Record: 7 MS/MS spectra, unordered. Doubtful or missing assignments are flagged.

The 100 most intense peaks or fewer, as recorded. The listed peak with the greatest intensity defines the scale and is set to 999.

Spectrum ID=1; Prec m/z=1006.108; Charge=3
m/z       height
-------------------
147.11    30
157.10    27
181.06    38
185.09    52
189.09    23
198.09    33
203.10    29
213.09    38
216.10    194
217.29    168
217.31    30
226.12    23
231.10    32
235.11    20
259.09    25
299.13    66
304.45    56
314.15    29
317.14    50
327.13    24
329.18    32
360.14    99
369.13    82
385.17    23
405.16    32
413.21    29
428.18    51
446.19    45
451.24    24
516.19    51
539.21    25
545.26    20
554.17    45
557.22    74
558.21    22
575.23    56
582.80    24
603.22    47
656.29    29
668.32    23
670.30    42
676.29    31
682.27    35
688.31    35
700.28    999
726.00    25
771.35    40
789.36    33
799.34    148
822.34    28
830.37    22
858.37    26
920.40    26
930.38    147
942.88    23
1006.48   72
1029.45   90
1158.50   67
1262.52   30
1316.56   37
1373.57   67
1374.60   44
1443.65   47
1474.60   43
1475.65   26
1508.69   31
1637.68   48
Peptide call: SQTEEITSTTDSVYTGGTEVMVPSFC[+119.0041]K, 40%
What each peak is:
- 700.28: y5
- 216.10: b2
- 799.34: y6
- 930.38: y7
- 360.14: int. TEE
- 1029.45: y8
- 369.13: y2
- 557.22: b5-H2O
- 1158.50: y9
- 1373.57: y12
- 299.13: b3-H2O
- 575.23: b5
- 185.09: int. PS
- 428.18: b4-H2O
- 516.19: y3
- 317.14: b3
- 1637.68: y14
- 603.22: y4
- 446.19: b4
- 554.17: int. PSFC[+119.0041]
- 1474.60: y13
- 670.30: b6-H2O
- 771.35: b7-H2O
- 213.09: int. TE-H2O
- 1316.56: y11
- 682.27: y5-H2O
- 688.31: b6
- 198.09: b2-H2O
- 789.36: b7
- 231.10: int. TE
- 405.16: int. STTD
- 147.11: y1
- 1262.52: b12-H2O
- 203.10: int. TT
- 157.10: int. PS-CO
- 858.37: b8-H2O
- 259.09: int. EE
- 189.09: int. TS
- 558.21: b5-NH3
- 235.11: int. SF

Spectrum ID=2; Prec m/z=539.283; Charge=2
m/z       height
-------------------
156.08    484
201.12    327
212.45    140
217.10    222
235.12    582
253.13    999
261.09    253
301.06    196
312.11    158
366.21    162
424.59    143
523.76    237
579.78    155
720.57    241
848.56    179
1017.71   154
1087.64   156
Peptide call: not identified

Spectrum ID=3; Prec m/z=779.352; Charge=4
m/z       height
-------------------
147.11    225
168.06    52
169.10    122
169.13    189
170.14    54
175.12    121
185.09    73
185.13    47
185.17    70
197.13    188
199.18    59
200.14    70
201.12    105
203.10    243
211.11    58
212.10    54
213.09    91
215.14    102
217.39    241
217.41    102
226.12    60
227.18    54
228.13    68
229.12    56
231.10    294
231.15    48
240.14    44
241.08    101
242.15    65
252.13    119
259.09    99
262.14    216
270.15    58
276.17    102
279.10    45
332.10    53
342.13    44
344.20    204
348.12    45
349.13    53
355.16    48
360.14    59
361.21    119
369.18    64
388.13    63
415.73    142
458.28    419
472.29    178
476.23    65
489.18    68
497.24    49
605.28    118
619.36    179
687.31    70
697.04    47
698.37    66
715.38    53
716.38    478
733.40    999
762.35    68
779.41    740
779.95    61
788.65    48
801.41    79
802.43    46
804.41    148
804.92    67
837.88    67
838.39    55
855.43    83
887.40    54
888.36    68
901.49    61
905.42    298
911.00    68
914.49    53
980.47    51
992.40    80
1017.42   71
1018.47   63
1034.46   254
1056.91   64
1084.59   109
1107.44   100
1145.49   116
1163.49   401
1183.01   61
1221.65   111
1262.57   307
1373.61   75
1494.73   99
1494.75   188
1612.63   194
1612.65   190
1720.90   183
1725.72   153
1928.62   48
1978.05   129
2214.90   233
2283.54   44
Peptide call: KFPVFNPATEEELC[Cysteinyl]QVEEGDKEDVDK, 90%
Modified residues: cysteinylation on C14
Source protein: Aldehyde dehydrogenase 1A1 (ALDH1A1, P00352)
Order not shown by the fragments: K1-F2, P3-V4, C14-Q15, G19-K21
What each peak is:
- 733.40: b6
- 716.38: b6-NH3
- 1163.49: y10
- 1262.57: y11
- 905.42: y8
- 231.10: int. TE
- 1034.46: y9
- 203.10: int. TE-CO
- 147.11: y1
- 262.14: y2
- 344.20: int. FPV
- 1612.65: y13
- 169.13: int. PV-CO
- 197.13: int. PV
- 619.36: b5
- 472.29: b4
- 1725.72: y14
- 415.73: b7++
- 169.10: int. PA
- 252.13: int. PAT-H2O
- 361.21: y3
- 605.28: y5
- 1145.49: y10-H2O
- 201.12: int. VE-CO
- 276.17: b2
- 1107.44: y18++
- 259.09: int. EE
- 213.09: int. TE-H2O
- 992.40: y16++
- 1373.61: y12-NH3
- 1017.42: y9-NH3
- 687.31: y12-NH3++
- 228.13: b4-NH3++
- 489.18: int. TEEE
- 476.23: y4
- 1056.91: y17++
- 388.13: int. EEE
- 901.49: b8
- 1183.01: b20-NH3++
- 360.14: int. TEE
- 211.11: int. VE-H2O
- 270.15: int. PAT
- 229.12: int. VE
- 170.14: int. PV-CO 13C
- 887.40: y8-H2O
- 212.10: int. NP
- 715.38: b6-H2O
- 342.13: int. TEE-H2O

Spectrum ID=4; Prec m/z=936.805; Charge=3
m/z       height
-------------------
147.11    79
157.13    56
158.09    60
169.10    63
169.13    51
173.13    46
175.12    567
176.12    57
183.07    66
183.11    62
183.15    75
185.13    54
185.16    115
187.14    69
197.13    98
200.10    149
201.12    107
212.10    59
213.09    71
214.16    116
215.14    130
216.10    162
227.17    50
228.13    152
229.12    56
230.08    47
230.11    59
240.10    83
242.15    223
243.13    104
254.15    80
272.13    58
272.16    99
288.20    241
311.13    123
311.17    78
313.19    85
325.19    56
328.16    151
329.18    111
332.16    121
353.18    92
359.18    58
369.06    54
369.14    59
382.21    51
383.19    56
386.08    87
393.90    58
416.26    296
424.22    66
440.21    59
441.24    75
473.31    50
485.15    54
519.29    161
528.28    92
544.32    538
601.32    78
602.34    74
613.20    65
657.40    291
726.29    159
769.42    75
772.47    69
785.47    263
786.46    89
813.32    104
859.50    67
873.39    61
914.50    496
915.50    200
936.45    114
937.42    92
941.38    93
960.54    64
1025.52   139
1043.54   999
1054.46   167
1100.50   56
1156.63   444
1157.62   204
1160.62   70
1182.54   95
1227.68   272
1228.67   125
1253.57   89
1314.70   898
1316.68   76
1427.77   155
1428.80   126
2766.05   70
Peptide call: YC[+119.0041]VQLSQIQAQISALEEQLQQIR, 40%
What each peak is:
- 1043.54: y8
- 1314.70: y11
- 175.12: y1
- 544.32: y4
- 914.50: y7
- 1156.63: y9
- 416.26: y3
- 657.40: y5
- 1227.68: y10
- 785.47: y6
- 288.20: y2
- 242.15: int. QL
- 1054.46: b8
- 216.10: int. SQ
- 726.29: b5
- 1427.77: y12
- 228.13: int. VQ
- 328.16: int. QAQ
- 200.10: int. QA
- 1025.52: y8-H2O
- 215.14: int. LE-CO
- 214.16: int. QL-CO
- 329.18: int. QLS
- 201.12: int. LS
- 243.13: int. LE
- 813.32: b6
- 272.16: int. ISA
- 1182.54: b9
- 941.38: b7
- 1253.57: b10
- 386.08: b2
- 313.19: int. IQA
- 254.15: int. ISA-H2O
- 311.17: int. QLS-H2O
- 769.42: y13-H2O++
- 441.24: int. QIQA
- 613.20: b4
- 183.11: int. LS-H2O
- 158.09: y1-NH3
- 176.12: y1 13C
- 157.13: int. AL-CO
- 185.13: int. AL
- 485.15: b3
- 173.13: int. LS-CO

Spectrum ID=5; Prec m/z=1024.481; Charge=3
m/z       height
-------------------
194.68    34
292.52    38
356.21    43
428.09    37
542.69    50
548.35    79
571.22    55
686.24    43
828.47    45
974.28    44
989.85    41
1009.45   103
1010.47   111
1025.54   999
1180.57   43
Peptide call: LLEETQLDM[+15.9949]NEFDNLLQPIIDTC[+119.0041]TK, 35%
What each peak is:
- 1009.45: y8
- 571.22: y4
- 356.21: b3
- 686.24: y5

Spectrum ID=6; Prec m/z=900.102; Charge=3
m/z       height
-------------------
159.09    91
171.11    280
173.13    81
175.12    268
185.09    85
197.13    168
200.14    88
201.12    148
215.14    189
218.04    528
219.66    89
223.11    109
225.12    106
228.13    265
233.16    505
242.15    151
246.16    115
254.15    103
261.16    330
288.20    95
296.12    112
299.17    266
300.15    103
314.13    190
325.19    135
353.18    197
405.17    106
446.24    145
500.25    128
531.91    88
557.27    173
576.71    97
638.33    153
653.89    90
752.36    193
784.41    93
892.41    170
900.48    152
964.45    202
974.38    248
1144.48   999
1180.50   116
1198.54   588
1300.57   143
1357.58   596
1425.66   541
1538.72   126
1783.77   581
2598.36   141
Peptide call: ELGAFGLQVPSELGGVGLC[+119.0041]NTQYAR, 40%
What each peak is:
- 1144.48: y9
- 1357.58: y12
- 175.12: y1
- 299.17: int. GLQ
- 228.13: int. LGG
- 974.38: y7
- 353.18: b4-H2O
- 752.36: y6
- 314.13: int. PSE
- 215.14: a2
- 557.27: b6-H2O
- 892.41: y16++
- 638.33: y5
- 242.15: int. LGA
- 446.24: int. FGLQ
- 1300.57: y11
- 325.19: int. QVP
- 500.25: b5-H2O
- 246.16: y2
- 296.12: int. PSE-H2O
- 225.12: b2-H2O
- 300.15: b3

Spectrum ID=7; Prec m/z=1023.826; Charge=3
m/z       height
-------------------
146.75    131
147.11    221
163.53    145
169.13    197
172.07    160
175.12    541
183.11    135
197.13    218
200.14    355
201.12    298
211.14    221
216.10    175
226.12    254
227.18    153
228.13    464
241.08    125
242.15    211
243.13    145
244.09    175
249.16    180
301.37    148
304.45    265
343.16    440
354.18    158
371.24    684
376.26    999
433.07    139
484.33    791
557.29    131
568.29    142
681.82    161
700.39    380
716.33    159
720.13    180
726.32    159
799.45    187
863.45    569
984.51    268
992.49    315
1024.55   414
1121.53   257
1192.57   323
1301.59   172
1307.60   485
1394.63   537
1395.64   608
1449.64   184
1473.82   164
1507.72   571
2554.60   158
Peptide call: LKPEC[+119.0041]STEELLSILSDAEEYTDLPVR, 35%
What each peak is:
- 484.33: y4
- 371.24: y3
- 1395.64: y12 13C
- 1507.72: y13
- 863.45: y7
- 175.12: y1
- 1394.63: y12
- 1307.60: y11
- 700.39: y6
- 1192.57: y10
- 992.49: y8
- 201.12: int. LS
- 1121.53: y9
- 211.14: int. LP
- 197.13: int. PV
- 169.13: int. PV-CO
- 1449.64: b12
- 1301.59: y22++
- 681.82: b11++
- 716.33: b12-H2O++
- 227.18: int. LL
- 243.13: int. EL
- 183.11: int. LS-H2O

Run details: Taxonomy: Homo sapiens. The study tests a T2A self-cleaving peptide and a non-cleavable mutant as matched controls for TurboID proximity labeling, so that the protein of interest is present in both experimental and control setups. It is applied to find interactors of the glucocorticoid receptor and the SARS-CoV-2 nucleocapsid and NSP7 proteins in doxycycline-inducible human cells. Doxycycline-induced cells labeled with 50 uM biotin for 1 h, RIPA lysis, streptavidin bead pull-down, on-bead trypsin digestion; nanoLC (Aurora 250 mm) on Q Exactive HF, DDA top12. Peptides were produced with trypsin as the protease. The mass spectrometer was Q Exactive HF. These are deconvoluted peaks, so an ion of higher charge, the precursor included, can appear at its 1+ m/z.